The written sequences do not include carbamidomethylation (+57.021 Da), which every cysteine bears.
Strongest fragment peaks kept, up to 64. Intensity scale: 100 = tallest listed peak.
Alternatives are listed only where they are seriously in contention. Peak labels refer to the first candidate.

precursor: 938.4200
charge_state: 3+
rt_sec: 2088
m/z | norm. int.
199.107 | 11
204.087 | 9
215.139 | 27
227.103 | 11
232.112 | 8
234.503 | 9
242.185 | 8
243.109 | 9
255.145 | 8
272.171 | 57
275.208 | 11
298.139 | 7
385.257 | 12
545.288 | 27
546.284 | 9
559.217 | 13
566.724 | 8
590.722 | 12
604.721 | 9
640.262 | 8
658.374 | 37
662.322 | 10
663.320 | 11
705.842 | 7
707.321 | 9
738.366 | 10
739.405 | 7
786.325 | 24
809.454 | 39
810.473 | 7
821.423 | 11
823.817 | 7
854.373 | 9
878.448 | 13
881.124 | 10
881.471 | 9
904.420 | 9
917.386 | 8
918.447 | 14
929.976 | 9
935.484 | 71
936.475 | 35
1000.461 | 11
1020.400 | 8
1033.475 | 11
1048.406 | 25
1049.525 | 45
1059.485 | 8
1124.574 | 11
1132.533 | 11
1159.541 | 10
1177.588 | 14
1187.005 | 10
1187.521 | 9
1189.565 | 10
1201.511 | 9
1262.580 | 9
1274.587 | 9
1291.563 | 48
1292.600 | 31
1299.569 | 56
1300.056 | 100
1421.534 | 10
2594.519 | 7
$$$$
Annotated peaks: int PE-CO = 199.11 | b2 = 215.14 | int PE = 227.10 | int QN = 243.11 | y2-NH3 = 255.15 | y2 = 272.17 | int PEA = 298.14 | y3 = 385.26 | y4 = 545.29 | y5 = 658.37 | y6 = 821.42 | y7 = 878.45 | y8-NH3 = 918.45 | y8 = 935.48 | b9 = 1000.46 | y9 = 1049.53 | y10 = 1177.59 | y20++ = 1187.01 | y22-NH3++ = 1291.56 | y11 = 1292.60 | y22++ = 1300.06
Suggested sequence: TIPEACRGDMMCVN[Deamidated]QNGGYLCIPR
Estimated probability: 80%
Runners-up: TIPEACRGDMMCVNQNGGYLCIPR via the M+1 peak, probability 5%
A deamidated peptide is hard to tell from a heavier isotope of the unmodified one.
Source protein: Fibulin-5 (FBLN5, Q9UBX5); Residues: 48-71; Species: Homo sapiens; Observed mass: 2812.238 Da

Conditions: The biological material was derived from Homo sapiens. The sample: material: lung tissue; clinical group: adjacent non-tumor lung; method: label-free LC-MS/MS, Q Exactive, basic reversed-phase fractionation; fraction: bRPLC fraction 12. Digestion was done with trypsin. Peptides were fragmented with HCD.